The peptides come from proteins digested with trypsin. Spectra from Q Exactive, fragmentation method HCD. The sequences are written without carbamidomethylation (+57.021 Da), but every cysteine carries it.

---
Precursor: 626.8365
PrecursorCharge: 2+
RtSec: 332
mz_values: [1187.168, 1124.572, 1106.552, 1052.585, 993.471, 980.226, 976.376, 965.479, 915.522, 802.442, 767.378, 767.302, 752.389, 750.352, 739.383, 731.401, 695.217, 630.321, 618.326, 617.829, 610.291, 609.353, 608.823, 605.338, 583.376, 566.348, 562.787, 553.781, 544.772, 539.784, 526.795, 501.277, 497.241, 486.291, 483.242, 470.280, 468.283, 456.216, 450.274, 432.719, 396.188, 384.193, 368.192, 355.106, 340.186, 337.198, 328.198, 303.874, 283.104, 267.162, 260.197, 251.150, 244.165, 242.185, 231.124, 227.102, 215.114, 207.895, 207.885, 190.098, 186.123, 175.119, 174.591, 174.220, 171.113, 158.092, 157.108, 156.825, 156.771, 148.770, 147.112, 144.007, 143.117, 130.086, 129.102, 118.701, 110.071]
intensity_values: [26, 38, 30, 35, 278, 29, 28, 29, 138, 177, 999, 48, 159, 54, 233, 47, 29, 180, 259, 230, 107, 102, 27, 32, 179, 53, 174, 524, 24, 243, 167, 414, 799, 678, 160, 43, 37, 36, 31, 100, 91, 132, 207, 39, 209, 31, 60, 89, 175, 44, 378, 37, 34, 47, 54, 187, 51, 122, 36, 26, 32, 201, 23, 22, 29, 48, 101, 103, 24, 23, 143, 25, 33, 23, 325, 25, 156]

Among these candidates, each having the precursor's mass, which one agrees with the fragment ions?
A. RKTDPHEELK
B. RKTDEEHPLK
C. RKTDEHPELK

C - RKTDEHPELK.

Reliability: 0.99
Matched peaks: {"imm. H": 110.071, "y1-H2O": 129.102, "y1-NH3": 130.086, "y1": 147.112, "PE internal": 227.102, "y2-H2O": 242.185, "y2": 260.197, "PEL internal": 340.186, "b6++": 384.193, "b7++": 432.719, "y4-H2O": 468.283, "y4": 486.291, "b8++": 497.241, "b4": 501.277, "y9-H2O++": 539.784, "b9-H2O++": 544.772, "b9++": 553.781, "y5-H2O": 605.338, "precursor-H2O++": 617.829, "precursor-NH3++": 618.326, "b5": 630.321, "a6": 739.383, "b6-NH3": 750.352, "y6": 752.389, "b6": 767.378, "a8": 965.479, "b8": 993.471, "b9": 1106.552}